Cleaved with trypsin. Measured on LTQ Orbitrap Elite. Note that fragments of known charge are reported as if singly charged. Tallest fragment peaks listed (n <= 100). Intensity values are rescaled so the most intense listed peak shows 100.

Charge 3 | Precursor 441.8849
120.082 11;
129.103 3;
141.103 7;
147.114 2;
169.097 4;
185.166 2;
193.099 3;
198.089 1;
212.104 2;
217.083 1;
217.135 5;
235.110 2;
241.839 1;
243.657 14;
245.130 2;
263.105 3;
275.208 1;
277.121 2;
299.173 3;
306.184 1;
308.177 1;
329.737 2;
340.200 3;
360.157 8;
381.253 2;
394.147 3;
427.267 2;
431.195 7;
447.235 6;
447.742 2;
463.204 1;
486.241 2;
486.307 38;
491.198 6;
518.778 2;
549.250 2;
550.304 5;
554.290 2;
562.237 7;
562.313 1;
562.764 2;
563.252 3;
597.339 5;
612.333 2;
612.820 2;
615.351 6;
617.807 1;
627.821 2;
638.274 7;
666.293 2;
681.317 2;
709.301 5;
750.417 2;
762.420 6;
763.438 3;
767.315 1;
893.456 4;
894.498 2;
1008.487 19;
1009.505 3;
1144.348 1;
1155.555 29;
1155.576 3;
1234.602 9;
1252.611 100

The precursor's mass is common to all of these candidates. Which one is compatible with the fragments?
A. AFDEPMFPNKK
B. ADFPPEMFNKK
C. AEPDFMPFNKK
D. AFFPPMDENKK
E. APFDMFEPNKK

Option E. The b and y ion matches total 5 for A, 6 for B, 3 for C, 3 for D and 16 for E.

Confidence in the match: very strong, 99%
Assigned peaks: immonium F at 120.082; y1-H2O at 129.103; a2 at 141.103; y1 at 147.114; b2 at 169.097; PN internal at 212.104; PF-CO internal at 217.135; FD-CO internal at 235.110; y4++ at 243.657; PF internal at 245.130; FD internal at 263.105; y2 at 275.208; FE internal at 277.121; y5-H2O++ at 299.173; y5++ at 308.177; PNK internal at 340.200; PFD internal at 360.157; FDM internal at 394.147; b4 at 431.195; y7++ at 447.235; y4 at 486.307; PFDM internal at 491.198; b5 at 562.237; y5-H2O at 597.339; y5 at 615.351; y10-H2O++ at 617.807; b6 at 709.301; y6 at 762.420; PFDMFE internal at 767.315; y7 at 893.456; y8 at 1008.487; y9 at 1155.555; y10-H2O at 1234.602; y10 at 1252.611